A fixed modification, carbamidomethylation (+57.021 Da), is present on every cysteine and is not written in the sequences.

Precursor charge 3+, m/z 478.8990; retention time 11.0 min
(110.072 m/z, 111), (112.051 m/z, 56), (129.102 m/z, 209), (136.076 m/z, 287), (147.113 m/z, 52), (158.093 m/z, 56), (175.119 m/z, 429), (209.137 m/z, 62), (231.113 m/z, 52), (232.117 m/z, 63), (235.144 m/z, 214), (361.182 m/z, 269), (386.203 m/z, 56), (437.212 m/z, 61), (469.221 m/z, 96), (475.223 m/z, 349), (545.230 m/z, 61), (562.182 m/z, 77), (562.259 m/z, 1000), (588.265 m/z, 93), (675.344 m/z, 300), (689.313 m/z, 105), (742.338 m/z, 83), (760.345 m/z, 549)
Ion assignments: y(5) (562.259) | b(8) (760.345) | y(1) (175.119) | y(4) (475.223) | y(6) (675.344) | y(3) (361.182) | b(7) (689.313) | b(6) (588.265) | b(8)-H2O (742.338) | y(5)-NH3 (545.230) | y(1)-NH3 (158.093) | int(ALSN) (386.203)
Candidates, best first:
* TGDKGETALSNGER, 99%
Modifications: none
Calculated mass: 1433.6746 Da
Mass error: +0.4 ppm
Cleavages seen: 7 of 13
Order taken from the database: T1-E6, G12-E13

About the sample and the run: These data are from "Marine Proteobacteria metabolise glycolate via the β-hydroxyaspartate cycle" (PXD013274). Biological source: Paracoccus denitrificans PD1222. Sample conditions: strain: PD1222; material: cells; time: mid-exponential phase; extract: SDS lysate, tryptic peptides (SP3). Proteins were digested with trypsin. Run on Q Exactive.